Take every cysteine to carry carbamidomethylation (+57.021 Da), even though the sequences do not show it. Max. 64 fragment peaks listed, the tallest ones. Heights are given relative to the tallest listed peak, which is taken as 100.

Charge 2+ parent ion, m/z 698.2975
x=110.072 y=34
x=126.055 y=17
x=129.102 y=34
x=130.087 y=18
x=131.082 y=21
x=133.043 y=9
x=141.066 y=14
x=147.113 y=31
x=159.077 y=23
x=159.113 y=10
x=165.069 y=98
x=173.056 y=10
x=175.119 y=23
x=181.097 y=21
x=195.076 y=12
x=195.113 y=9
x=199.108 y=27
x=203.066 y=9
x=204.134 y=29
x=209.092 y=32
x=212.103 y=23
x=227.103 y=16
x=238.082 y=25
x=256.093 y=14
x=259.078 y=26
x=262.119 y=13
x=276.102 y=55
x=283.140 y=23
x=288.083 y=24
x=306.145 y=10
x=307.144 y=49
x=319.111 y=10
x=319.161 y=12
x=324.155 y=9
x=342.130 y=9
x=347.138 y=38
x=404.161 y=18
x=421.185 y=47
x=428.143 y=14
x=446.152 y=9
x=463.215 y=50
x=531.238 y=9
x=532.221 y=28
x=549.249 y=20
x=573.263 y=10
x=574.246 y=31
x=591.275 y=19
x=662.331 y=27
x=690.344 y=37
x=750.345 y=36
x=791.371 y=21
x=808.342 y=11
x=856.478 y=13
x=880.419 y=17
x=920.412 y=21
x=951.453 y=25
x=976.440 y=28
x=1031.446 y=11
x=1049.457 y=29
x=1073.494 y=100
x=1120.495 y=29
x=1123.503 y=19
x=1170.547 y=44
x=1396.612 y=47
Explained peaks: 147.11 is y1, 307.14 is y2, 421.19 is y3, 549.25 is y4, 662.33 is y5, 791.37 is y6, 920.41 is y7, 1049.46 is y8, 1120.50 is y9, 276.10 is b2, 347.14 is b3, 129.10 is y1-H2O, 130.09 is y1-NH3, 404.16 is y3-NH3, 531.24 is y4-H2O, 532.22 is y4-NH3, 1031.45 is y8-H2O, 212.10 is b2-CH4SO, 259.08 is b2-NH3, 283.14 is b3-CH4SO, 133.04 is immonium C(cam)
Best hit: M[+15.9949]QAEEELQNCK (firm, 99%)
Mods: oxidation on M1
Calculated monoisotopic mass: 1394.5806 Da
Precursor mass error: -0.1 ppm
Bonds covered: 9 of 10
Order not fixed by the main ion series: M1-Q2

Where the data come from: The study's record names Spodoptera frugiperda and Trichoplusia ni. Sample conditions: strain: Sf21; material: cells; extract: tryptic peptides, high pH reversed-phase prefractionated; method: MaxQuant Andromeda peak list, HCD FTMS. The proteins had been digested by trypsin. Where isotope peaks gave a fragment's charge, it was converted to its singly charged m/z.